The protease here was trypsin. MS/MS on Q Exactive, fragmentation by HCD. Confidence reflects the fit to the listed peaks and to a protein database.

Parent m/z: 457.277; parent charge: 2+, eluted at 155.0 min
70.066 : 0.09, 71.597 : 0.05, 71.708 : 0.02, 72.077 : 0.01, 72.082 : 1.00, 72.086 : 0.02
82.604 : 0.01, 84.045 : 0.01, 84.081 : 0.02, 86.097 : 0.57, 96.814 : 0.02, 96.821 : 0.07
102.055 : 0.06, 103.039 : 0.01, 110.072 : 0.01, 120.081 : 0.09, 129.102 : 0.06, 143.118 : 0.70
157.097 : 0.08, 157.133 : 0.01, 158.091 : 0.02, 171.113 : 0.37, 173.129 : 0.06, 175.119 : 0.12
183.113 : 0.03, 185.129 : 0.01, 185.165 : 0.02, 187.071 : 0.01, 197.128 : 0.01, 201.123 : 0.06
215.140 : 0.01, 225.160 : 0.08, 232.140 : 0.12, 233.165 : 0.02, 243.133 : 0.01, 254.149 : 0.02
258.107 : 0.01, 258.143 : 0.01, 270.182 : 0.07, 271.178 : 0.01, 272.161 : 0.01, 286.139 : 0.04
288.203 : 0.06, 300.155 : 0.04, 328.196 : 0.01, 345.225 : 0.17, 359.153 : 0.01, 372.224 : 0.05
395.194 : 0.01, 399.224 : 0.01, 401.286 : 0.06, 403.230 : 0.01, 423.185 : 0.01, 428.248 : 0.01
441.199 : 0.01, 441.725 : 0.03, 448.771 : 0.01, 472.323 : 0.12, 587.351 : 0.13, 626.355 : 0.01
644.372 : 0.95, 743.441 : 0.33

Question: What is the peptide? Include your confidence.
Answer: GLVGEILGR, probability 0.99

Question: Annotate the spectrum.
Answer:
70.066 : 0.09 [unassigned], 71.597 : 0.05 [unassigned], 71.708 : 0.02 [unassigned], 72.077 : 0.01 [unassigned], 72.082 : 1.00 [Imm-V], 72.086 : 0.02 [unassigned]
82.604 : 0.01 [unassigned], 84.045 : 0.01 [Imm-E-H2O], 84.081 : 0.02 [unassigned], 86.097 : 0.57 [Imm-L/I], 96.814 : 0.02 [unassigned], 96.821 : 0.07 [unassigned]
102.055 : 0.06 [Imm-E], 103.039 : 0.01 [unassigned], 110.072 : 0.01 [unassigned], 120.081 : 0.09 [unassigned], 129.102 : 0.06 [int VG-CO], 143.118 : 0.70 [a2]
157.097 : 0.08 [int VG], 157.133 : 0.01 [unassigned], 158.091 : 0.02 [y1-NH3], 171.113 : 0.37 [b2], 173.129 : 0.06 [unassigned], 175.119 : 0.12 [y1]
183.113 : 0.03 [unassigned], 185.129 : 0.01 [unassigned], 185.165 : 0.02 [unassigned], 187.071 : 0.01 [int GE], 197.128 : 0.01 [unassigned], 201.123 : 0.06 [unassigned]
215.140 : 0.01 [int EI-CO], 225.160 : 0.08 [unassigned], 232.140 : 0.12 [y2], 233.165 : 0.02 [unassigned], 243.133 : 0.01 [int EI], 254.149 : 0.02 [unassigned]
258.107 : 0.01 [unassigned], 258.143 : 0.01 [unassigned], 270.182 : 0.07 [b3], 271.178 : 0.01 [unassigned], 272.161 : 0.01 [unassigned], 286.139 : 0.04 [int VGE]
288.203 : 0.06 [unassigned], 300.155 : 0.04 [int GEI], 328.196 : 0.01 [y3-NH3], 345.225 : 0.17 [y3], 359.153 : 0.01 [unassigned], 372.224 : 0.05 [y7 2+]
395.194 : 0.01 [unassigned], 399.224 : 0.01 [int LVGE], 401.286 : 0.06 [unassigned], 403.230 : 0.01 [unassigned], 423.185 : 0.01 [unassigned], 428.248 : 0.01 [unassigned]
441.199 : 0.01 [unassigned], 441.725 : 0.03 [unassigned], 448.771 : 0.01 [unassigned], 472.323 : 0.12 [unassigned], 587.351 : 0.13 [y5], 626.355 : 0.01 [unassigned]
644.372 : 0.95 [y6], 743.441 : 0.33 [y7]

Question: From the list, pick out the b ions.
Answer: b2 and b3.

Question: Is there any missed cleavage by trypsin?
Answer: Missed cleavages: none.

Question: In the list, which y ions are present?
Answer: y1, y2, y3, y5, y6 and y7.

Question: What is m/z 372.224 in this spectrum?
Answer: m/z 372.224 = y7 2+; the last 7 residues (VGEILGR), charge 2+.